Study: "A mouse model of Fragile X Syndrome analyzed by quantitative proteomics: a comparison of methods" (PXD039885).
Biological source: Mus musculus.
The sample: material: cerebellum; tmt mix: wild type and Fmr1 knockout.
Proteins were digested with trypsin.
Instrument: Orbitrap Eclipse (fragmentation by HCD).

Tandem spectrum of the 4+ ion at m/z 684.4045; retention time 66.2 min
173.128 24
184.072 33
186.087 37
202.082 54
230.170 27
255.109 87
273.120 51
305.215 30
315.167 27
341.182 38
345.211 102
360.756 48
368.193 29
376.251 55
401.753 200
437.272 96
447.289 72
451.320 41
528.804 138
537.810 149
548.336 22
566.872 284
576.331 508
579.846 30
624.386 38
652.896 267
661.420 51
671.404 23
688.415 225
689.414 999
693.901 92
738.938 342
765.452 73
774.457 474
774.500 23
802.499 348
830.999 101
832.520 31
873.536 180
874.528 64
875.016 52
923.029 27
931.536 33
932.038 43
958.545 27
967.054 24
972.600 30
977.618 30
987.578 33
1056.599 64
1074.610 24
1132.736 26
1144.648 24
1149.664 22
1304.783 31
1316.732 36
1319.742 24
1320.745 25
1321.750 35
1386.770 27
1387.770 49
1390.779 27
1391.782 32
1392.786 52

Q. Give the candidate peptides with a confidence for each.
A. [+304.2071]-AAELIANSLATAGDGLIELRK[+304.2071]
Posterior probability: 0.99

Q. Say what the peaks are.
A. 184.072 NS-H2O internal | 186.087 AN internal | 202.082 NS internal | 255.109 ANS-H2O internal | 273.120 ANS internal | 305.215 tag ion | 315.167 NSL internal | 360.756 y3++ | 376.251 b1 | 447.289 b2 | 451.320 y1 | 548.336 a3 | 566.872 y7++ | 576.331 b3 | 624.386 y8++ | 652.896 y9++ | 661.420 a4 | 671.404 b4-H2O | 688.415 y10++ | 689.414 b4 | 738.938 y11++ | 765.452 y12-H2O++ | 774.457 y12++ | 774.500 a5 | 802.499 b5 | 830.999 y13++ | 832.520 y4-NH3 | 873.536 b6 | 923.029 y15-NH3++ | 931.536 y15++ | 932.038 y15++ 13C | 958.545 y16-NH3++ | 967.054 y16++ | 987.578 b7 | 1056.599 b8-H2O | 1074.610 b8 | 1132.736 y7 | 1304.783 y9